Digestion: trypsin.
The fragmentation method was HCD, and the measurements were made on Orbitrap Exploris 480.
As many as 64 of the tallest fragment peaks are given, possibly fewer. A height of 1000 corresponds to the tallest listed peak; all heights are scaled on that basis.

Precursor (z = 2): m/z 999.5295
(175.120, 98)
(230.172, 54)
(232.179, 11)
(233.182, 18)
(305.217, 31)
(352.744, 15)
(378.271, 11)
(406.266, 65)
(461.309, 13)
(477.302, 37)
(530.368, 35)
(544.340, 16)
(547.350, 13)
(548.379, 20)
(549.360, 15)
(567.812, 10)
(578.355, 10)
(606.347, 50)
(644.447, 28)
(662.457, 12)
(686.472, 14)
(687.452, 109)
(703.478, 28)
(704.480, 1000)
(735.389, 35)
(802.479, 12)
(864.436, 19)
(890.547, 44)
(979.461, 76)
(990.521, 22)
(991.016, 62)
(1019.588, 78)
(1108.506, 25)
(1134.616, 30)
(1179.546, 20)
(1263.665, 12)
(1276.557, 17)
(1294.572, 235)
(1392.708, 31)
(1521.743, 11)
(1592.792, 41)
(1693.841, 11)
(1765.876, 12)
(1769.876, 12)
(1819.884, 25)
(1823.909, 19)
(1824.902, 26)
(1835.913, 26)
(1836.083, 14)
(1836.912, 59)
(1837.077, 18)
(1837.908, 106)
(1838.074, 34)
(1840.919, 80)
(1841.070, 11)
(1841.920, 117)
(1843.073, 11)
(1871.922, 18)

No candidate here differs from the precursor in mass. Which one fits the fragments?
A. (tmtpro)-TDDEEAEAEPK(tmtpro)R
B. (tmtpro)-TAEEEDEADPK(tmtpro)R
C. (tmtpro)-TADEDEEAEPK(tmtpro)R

B, which is (tmtpro)-TAEEEDEADPK(tmtpro)R. Totals of matched b and y ions: 6 for A, 19 for B and 8 for C.

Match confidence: 99%
Identified fragments: 175.12 = y1, 305.22 = intact tag, 378.27 = a1, 406.27 = b1, 477.30 = b2, 530.37 = internal PK(tmtpro), 567.81 = y7(2+), 578.36 = a3, 606.35 = b3, 686.47 = y3-H2O, 687.45 = y3-NH3, 704.48 = y3, 735.39 = b4, 802.48 = y4-NH3, 864.44 = b5, 890.55 = y5, 979.46 = b6, 990.52 = p-H2O(2+), 991.02 = p-NH3(2+), 1019.59 = y6, 1108.51 = b7, 1134.62 = y7, 1179.55 = b8, 1263.67 = y8, 1276.56 = b9-H2O, 1294.57 = b9, 1392.71 = y9, 1521.74 = y10, 1592.79 = y11